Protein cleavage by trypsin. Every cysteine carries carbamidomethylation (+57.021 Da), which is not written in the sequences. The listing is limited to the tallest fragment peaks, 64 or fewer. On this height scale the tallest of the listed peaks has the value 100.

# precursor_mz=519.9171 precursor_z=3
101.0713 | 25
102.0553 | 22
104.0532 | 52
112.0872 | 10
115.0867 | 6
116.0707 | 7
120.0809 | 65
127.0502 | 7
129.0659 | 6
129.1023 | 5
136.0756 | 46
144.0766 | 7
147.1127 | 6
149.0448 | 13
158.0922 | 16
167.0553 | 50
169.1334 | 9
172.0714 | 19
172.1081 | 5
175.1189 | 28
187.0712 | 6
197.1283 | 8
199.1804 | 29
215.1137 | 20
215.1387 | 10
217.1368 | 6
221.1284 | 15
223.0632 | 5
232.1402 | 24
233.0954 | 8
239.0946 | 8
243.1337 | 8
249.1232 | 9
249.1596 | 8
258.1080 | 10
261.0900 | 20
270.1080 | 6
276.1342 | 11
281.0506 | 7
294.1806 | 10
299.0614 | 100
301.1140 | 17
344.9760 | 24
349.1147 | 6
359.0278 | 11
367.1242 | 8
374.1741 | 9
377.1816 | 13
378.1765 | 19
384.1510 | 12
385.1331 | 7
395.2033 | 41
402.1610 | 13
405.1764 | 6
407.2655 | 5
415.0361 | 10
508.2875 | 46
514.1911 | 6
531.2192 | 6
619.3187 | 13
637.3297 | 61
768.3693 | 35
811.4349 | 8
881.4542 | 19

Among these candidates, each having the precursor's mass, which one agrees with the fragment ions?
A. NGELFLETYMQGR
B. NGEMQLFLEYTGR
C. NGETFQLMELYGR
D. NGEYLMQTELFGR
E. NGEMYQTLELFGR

Option C: NGETFQLMELYGR.

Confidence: firm, 99%
Peak labels: 120.0809 immonium F, 637.3297 y5, 104.0532 immonium M, 508.2875 y4, 136.0756 immonium Y, 395.2033 y3, 768.3693 y6, 175.1189 y1, 101.0713 immonium Q, 232.1402 y2, 102.0553 immonium E, 261.0900 internal ME, 215.1137 y2-NH3, 172.0714 b2, 378.1765 y3-NH3, 881.4542 y7, 301.1140 b3, 158.0922 y1-NH3, 221.1284 internal TF-CO, 619.3187 y5-H2O, 377.1816 internal TFQ, 402.1610 b4, 384.1510 b4-H2O, 276.1342 internal FQ, 215.1387 internal EL-CO, 112.0872 immonium R-NH3, 374.1741 internal LME, 249.1232 internal TF, 243.1337 internal EL, 233.0954 internal ME-CO, 385.1331 b4-NH3, 144.0766 a2, 531.2192 b5-H2O, 187.0712 internal GE